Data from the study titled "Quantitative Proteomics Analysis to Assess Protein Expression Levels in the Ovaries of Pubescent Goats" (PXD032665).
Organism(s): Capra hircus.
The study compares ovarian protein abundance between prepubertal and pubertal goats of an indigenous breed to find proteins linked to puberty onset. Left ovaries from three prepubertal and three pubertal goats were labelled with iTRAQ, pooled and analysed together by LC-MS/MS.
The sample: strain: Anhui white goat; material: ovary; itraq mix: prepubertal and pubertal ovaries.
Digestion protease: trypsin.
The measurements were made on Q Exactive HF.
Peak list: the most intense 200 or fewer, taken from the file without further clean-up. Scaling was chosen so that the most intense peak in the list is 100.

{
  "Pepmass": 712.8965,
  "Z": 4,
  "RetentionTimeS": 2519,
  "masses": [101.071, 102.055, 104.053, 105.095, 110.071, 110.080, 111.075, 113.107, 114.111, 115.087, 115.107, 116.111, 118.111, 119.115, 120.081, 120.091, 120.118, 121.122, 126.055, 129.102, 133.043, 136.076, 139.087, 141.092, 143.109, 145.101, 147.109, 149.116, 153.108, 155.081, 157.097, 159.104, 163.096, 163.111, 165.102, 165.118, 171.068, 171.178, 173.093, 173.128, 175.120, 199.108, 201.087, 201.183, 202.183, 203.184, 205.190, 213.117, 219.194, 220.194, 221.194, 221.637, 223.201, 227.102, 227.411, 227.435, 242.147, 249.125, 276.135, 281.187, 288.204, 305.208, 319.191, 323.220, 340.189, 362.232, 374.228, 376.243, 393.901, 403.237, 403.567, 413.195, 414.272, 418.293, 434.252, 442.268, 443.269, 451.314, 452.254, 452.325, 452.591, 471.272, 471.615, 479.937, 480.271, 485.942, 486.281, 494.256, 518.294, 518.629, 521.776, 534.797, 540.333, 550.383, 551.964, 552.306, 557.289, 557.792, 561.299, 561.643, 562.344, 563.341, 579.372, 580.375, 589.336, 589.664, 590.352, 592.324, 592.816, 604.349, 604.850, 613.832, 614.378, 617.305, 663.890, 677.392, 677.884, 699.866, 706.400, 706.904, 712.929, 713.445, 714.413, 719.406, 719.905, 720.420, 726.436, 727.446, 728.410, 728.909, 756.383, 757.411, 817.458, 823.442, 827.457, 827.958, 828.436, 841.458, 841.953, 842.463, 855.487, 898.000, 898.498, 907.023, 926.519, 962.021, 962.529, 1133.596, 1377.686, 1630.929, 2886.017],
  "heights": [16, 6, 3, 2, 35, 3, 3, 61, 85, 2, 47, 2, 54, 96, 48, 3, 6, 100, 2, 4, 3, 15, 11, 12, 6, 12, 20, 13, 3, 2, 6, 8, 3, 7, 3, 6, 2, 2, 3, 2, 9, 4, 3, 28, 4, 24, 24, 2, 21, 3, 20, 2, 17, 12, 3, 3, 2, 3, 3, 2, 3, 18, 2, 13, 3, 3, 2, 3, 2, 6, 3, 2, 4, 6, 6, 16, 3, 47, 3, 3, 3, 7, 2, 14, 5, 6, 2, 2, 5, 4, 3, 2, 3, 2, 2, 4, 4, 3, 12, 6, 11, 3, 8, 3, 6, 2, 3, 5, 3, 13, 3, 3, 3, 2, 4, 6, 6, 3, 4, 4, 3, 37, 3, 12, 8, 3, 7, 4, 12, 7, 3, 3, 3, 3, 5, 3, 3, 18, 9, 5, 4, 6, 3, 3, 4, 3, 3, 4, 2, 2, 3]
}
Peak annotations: 121.122 tag reporter, 119.115 tag reporter, 114.111 tag reporter, 113.107 tag reporter, 118.111 tag reporter, 451.314 y1, 115.107 tag reporter, 110.071 immonium H, 841.458 b9(2+), 305.208 intact tag, 101.071 immonium Q, 442.268 b1, 604.349 b5(2+), 728.410 b7(2+), 561.299 b9(3+), 719.406 b7-18(2+), 562.344 y2-17, 841.953 b9(2+) isotope, 579.372 y2, 719.905 b7-18(2+) isotope, 728.909 b7(2+) isotope, 726.436 y3, 120.118 tag reporter, 898.000 b10(2+), 677.884 b6(2+), 589.336 b2, 403.237 b5(3+), 102.055 immonium E, 485.942 b7(3+), 518.294 b8(3+), 842.463 b9(2+) 2nd isotope, 727.446 y3 isotope, 855.487 y4, 926.519 y5, 414.272 a1, 518.629 b8(3+) isotope, 962.021 b11(2+), 452.254 b6(3+), 452.591 b6(3+) isotope, 443.269 b1 isotope, 898.498 b10(2+) isotope, 111.075 immonium H isotope, 604.850 b5(2+) isotope, 580.375 y2 isotope, 962.529 b11(2+) isotope, 757.411 b14(3+), 116.111 tag reporter, 221.637 b1(2+), 486.281 b7(3+) isotope
Matches:
1) (+304.21)-HFGK(+304.21)EFTPELQAEFQK(+304.21), 0.99
Formula: C111[13C]21H202N31[15N]3O35
Explained intensity: 56%
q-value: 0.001
Order taken from the database: G3-E5